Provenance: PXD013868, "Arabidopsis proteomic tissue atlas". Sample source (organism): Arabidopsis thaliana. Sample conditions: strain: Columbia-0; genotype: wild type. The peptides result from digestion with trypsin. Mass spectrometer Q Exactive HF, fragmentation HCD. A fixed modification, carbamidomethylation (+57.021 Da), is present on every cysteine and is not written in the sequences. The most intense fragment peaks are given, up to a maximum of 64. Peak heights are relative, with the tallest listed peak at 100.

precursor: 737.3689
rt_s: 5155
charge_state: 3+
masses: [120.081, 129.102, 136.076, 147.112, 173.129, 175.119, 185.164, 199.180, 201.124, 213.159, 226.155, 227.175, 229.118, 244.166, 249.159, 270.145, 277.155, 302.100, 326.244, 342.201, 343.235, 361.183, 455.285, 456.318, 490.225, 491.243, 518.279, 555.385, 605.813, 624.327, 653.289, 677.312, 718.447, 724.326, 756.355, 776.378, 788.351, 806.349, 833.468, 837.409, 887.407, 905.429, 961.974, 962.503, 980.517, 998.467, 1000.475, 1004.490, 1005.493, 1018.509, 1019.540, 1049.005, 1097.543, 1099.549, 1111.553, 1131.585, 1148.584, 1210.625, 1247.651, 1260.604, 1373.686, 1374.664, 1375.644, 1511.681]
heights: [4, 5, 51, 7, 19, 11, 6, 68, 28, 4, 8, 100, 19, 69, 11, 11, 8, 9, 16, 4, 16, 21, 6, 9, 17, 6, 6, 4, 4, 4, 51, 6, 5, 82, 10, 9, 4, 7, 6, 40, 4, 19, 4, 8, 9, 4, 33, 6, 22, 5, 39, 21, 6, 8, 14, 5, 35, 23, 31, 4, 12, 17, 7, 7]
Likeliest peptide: ISSLNLAHGSMVYLAYEGER
Estimated confidence: confident
Formula: C97H152N26O31S
Mass error: +0.5 ppm
Explained intensity: 49%
Bonds covered: 14 of 19
Order not fixed by the main ion series: N5-A7, H8-S10, G18-E19
Peak labels: 175.119: y1; 361.183: y3; 490.225: y4; 653.289: y5; 724.326: y6; 837.409: y7; 1000.475: y8; 1099.549: y9; 1511.681: y13; 756.355: y13++; 905.429: y16++; 961.974: y17++; 1005.493: y18++; 1049.005: y19++; 201.124: b2; 980.517: b10; 1111.553: b11; 1210.625: b12; 605.813: b12++; 1373.686: b13; 270.145: b3-H2O; 962.503: b10-H2O; 173.129: a2; 249.159: int. YL-CO; 277.155: int. YL; 136.076: Y immonium
Looks chimeric with: LLVEGEDYVLVPK, 2+, precursor 737.41. Ions: 147.112: y1; 227.175: b2; 244.166: y2; 326.244: b3; 343.235: y3; 455.285: b4; 456.318: y4; 555.385: y5; 718.447: y6; 1018.509: b9; 1019.540: y9; 1131.585: b10; 1148.584: y10; 1247.651: y11